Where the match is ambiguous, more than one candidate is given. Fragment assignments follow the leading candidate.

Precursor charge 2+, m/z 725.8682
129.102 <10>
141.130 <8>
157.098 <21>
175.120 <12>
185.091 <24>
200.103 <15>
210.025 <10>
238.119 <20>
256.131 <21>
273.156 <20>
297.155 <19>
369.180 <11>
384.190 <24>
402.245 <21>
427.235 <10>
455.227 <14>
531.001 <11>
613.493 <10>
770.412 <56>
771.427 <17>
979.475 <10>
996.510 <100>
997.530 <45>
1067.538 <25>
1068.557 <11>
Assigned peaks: 157.098: a2, 175.120: y1, 185.091: b2, 200.103: internal AQ, 238.119: b3-18, 256.131: b3, 297.155: internal PAQ, 384.190: b4, 402.245: y4, 455.227: b5, 770.412: y8, 979.475: y10-17, 996.510: y10, 1067.538: y11
Best hit: SPAQAPEPAAEGLGR
Confidence: 0.99
Mods: none
Mass error: +0.4 ppm
Matched intensity: 70%
Bond coverage: 7 of 14
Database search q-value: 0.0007
Source protein: Apical junction component 1 homolog (Ajm1, A2AJA9)
Protein positions: 593-607
Order not fixed by the main ion series: S1-P2, P6-E7, P8-E11, G12-G14

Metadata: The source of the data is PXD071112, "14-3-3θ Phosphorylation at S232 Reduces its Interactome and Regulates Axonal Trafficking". This sample is of Mus musculus origin. Recorded for this sample: material: cerebral cortex; genotype: Cre control; sex: male; time: 3 months of age; extract: anti-14-3-3θ immunoprecipitation. Digestion: trypsin. Note that the data were acquired on LTQ Orbitrap Velos with HCD fragmentation.